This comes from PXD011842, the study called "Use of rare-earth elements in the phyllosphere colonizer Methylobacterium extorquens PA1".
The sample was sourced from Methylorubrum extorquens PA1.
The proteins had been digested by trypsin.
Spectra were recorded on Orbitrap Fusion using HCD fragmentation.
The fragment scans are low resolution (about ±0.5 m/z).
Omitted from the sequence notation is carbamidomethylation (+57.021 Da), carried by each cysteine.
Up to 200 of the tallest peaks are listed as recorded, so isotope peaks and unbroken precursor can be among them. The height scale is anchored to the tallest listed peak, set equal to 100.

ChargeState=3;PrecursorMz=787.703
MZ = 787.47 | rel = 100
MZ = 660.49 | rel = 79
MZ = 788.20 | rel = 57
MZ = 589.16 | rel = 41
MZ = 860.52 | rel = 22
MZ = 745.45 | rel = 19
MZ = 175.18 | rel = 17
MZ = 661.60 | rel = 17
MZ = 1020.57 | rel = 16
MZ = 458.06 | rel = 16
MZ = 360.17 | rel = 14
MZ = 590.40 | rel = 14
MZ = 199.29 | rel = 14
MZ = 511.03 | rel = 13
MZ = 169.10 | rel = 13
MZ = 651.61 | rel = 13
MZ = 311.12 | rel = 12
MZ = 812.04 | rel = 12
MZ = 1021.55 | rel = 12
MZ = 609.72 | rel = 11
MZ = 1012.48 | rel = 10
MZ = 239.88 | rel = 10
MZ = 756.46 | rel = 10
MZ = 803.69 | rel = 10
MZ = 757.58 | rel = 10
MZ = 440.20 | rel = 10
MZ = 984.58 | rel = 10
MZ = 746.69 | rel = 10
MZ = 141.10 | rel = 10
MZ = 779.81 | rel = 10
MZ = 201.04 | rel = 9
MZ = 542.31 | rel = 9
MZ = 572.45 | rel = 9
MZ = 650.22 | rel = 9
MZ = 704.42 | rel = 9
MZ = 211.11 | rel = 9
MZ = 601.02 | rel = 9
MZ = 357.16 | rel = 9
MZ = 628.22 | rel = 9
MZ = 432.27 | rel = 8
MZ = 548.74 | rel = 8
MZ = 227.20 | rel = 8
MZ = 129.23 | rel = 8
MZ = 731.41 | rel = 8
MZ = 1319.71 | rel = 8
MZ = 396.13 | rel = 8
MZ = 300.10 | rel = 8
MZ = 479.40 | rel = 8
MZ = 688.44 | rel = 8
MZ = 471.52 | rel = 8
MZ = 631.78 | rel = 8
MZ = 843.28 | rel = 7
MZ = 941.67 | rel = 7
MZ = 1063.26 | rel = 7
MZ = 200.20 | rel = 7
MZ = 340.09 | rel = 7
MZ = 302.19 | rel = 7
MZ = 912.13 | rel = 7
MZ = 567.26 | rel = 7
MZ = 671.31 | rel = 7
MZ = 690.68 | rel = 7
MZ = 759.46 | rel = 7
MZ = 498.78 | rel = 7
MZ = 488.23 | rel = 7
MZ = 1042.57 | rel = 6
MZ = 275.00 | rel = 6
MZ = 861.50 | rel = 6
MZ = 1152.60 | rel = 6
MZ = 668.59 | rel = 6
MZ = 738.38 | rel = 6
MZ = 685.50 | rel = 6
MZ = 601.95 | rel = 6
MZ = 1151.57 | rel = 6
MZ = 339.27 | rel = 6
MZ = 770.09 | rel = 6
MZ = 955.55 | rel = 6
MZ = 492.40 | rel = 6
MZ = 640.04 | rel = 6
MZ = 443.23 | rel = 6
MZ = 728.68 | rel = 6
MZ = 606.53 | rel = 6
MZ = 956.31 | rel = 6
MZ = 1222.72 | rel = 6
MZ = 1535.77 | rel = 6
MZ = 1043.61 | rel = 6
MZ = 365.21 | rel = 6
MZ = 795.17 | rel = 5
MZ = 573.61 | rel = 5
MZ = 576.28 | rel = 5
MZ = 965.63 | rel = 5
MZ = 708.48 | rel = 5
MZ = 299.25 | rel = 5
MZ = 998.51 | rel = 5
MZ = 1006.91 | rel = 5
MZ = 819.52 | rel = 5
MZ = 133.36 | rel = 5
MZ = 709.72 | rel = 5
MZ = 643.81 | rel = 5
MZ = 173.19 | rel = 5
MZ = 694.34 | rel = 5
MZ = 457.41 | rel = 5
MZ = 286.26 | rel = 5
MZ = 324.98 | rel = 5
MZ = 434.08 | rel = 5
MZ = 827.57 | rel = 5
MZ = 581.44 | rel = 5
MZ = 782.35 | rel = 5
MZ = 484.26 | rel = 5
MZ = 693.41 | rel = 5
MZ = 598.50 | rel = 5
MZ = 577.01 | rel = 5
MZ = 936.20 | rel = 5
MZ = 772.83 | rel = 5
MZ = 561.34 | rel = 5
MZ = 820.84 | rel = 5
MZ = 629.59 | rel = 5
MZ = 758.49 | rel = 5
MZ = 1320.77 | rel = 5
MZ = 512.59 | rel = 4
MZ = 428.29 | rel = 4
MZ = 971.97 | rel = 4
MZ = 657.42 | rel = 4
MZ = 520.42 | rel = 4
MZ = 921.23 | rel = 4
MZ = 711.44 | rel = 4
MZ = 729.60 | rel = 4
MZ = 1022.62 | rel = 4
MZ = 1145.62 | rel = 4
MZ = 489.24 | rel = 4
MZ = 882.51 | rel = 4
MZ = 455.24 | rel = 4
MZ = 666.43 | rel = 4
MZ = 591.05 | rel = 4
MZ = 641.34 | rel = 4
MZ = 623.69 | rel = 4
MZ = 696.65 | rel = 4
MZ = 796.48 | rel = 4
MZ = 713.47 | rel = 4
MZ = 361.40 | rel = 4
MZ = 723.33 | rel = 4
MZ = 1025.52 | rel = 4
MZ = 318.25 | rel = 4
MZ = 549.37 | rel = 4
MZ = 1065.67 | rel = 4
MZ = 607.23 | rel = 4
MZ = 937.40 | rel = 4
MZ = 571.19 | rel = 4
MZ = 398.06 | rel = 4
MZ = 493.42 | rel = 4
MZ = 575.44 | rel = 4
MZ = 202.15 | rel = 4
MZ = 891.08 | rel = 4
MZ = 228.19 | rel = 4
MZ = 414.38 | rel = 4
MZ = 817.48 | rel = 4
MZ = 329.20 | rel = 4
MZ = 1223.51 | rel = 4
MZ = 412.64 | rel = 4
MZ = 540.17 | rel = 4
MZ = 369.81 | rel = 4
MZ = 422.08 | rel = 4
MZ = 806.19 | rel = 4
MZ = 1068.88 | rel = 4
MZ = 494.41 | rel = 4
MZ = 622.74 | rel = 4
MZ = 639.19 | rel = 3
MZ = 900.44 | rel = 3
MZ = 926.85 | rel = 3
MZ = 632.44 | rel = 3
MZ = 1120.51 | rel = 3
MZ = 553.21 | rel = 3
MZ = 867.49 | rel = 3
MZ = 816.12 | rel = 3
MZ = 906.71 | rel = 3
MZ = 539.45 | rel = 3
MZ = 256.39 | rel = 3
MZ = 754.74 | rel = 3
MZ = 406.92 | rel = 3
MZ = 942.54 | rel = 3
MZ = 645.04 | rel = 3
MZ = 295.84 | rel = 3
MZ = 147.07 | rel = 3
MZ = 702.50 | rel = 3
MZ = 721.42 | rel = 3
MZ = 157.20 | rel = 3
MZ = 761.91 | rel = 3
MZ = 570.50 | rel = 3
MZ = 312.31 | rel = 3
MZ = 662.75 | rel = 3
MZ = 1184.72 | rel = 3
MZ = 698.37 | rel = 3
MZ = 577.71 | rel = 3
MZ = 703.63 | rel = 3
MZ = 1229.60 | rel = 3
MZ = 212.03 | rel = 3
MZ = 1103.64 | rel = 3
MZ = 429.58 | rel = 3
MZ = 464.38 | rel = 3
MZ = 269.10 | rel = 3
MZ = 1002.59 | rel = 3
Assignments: 175.18 y1, 201.04 a2, 211.11 b2-H2O, 357.16 b4, 360.17 y3, 440.20 b5-H2O, 488.23 y4, 589.16 y5, 657.42 b7, 660.49 y12++, 688.44 y6, 745.45 y7, 756.46 b8, 803.69 y16++, 827.57 b9, 860.52 y8, 861.50 y8 13C, 941.67 b11, 942.54 b11 13C, 1020.57 y9, 1021.55 y9 13C, 1042.57 b12, 1151.57 y10, 1222.72 y11, 1319.71 y12, 1320.77 y12 13C
Peptide candidates: {"EVGATAQVAGGTPAMCDGVTQGQR": "99%"}
Chemical formula: C94H157N31O36S2
Bonds covered: 16 of 23
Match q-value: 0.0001
Protein match: Phosphogluconate dehydratase (edd, A0AAX3WNH0)
Residues: 99-122
Organism: Methylorubrum extorquens